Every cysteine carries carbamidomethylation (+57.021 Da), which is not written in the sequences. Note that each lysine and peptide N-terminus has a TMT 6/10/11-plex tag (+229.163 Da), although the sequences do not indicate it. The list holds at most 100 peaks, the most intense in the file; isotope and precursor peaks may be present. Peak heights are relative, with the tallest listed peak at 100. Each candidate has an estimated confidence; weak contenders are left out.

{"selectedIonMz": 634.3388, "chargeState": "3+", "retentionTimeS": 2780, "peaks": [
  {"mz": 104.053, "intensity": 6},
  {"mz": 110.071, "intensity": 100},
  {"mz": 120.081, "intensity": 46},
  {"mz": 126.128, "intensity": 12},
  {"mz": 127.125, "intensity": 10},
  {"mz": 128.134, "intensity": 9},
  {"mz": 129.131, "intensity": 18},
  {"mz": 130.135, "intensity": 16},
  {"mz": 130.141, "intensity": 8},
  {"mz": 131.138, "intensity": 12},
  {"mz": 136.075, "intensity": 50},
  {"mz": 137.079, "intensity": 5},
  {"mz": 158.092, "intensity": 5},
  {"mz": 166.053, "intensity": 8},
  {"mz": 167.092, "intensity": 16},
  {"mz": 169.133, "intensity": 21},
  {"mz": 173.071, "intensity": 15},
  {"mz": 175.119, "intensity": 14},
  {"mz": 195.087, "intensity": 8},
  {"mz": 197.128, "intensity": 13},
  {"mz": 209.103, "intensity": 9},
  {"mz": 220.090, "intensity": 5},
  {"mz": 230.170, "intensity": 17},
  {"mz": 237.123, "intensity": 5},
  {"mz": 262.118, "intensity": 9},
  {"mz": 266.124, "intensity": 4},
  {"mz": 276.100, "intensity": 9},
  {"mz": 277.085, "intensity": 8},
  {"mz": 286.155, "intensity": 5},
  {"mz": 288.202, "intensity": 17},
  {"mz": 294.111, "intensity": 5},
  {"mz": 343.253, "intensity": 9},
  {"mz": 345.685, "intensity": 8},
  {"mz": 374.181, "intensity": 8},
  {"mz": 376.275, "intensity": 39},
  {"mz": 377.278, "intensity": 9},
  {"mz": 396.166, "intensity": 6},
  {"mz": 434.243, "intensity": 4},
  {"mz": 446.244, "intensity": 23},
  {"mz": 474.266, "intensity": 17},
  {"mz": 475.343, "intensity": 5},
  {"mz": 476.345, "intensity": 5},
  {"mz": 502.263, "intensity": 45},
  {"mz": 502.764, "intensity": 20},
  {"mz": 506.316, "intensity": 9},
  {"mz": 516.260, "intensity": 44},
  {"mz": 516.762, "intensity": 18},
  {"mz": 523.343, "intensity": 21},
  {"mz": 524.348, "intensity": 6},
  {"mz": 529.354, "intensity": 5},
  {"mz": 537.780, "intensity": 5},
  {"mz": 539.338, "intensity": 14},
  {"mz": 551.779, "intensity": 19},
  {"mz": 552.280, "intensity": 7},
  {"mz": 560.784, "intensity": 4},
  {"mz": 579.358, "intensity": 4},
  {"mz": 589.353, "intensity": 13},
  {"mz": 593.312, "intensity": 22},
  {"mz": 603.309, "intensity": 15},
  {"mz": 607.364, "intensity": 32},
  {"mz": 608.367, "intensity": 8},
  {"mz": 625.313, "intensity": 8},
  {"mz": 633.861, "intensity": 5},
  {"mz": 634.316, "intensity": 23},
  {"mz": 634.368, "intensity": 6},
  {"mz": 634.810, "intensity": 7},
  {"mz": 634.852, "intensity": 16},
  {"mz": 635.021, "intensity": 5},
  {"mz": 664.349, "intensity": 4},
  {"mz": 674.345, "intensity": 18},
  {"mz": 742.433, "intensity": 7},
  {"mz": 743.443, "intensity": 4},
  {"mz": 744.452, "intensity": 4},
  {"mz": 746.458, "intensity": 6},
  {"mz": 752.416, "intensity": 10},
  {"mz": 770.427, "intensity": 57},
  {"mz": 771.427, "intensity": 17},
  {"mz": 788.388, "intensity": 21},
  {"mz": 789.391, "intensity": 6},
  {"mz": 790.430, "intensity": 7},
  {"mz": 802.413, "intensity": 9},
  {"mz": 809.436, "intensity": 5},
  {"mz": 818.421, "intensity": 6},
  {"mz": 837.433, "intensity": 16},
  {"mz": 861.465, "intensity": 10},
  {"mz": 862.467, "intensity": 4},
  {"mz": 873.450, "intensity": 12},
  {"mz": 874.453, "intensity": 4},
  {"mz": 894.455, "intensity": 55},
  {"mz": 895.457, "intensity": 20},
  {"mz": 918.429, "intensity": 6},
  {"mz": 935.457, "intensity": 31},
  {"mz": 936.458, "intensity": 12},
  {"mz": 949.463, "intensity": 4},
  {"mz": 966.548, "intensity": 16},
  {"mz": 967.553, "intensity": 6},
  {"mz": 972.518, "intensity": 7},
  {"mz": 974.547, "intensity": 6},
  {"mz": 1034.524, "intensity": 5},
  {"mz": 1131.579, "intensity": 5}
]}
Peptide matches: {"IYTYPVFNAEGEIR": "near certain"}
Elemental formula: C86[13C]4H134N19[15N]O25
Theoretical neutral mass: 1899.9934 Da
Bonds covered: 12 of 13
From protein: histidine kinase (DQK91_03305, A0A6P1ZMQ7)
Fragment assignments: 175.119 y1+ | 288.202 y2+ | 474.266 y4+ | 603.309 y5+ | 674.345 y6+ | 788.388 y7+ | 935.457 y8+ | 1034.524 y9+ | 1131.579 y10+ | 343.253 b1+ | 506.316 b2+ | 607.364 b3+ | 770.427 b4+ | 966.548 b6+ | 158.092 y1-NH3+ | 918.429 y8-NH3+ | 589.353 b3-H2O+ | 752.416 b4-H2O+ | 742.433 a4+ | 120.081 immonium F | 136.075 immonium Y | 230.170 whole tag | 126.128 tag reporter | 127.125 tag reporter | 128.134 tag reporter | 129.131 tag reporter | 130.135 tag reporter | 130.141 tag reporter | 131.138 tag reporter | 137.079 immonium Y iso1 | 608.367 b3+ iso1 | 743.443 a4+ iso1 | 771.427 b4+ iso1 | 789.391 y7+ iso1 | 936.458 y8+ iso1 | 967.553 b6+ iso1

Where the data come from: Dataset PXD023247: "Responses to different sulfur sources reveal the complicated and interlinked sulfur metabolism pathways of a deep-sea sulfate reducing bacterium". The sample is from Oceanidesulfovibrio marinus. The sample: run type: fraction series; strain: CS1; material: cells. Proteolytic enzyme: trypsin. Precursors were fragmented using HCD; instrument: Q Exactive Plus.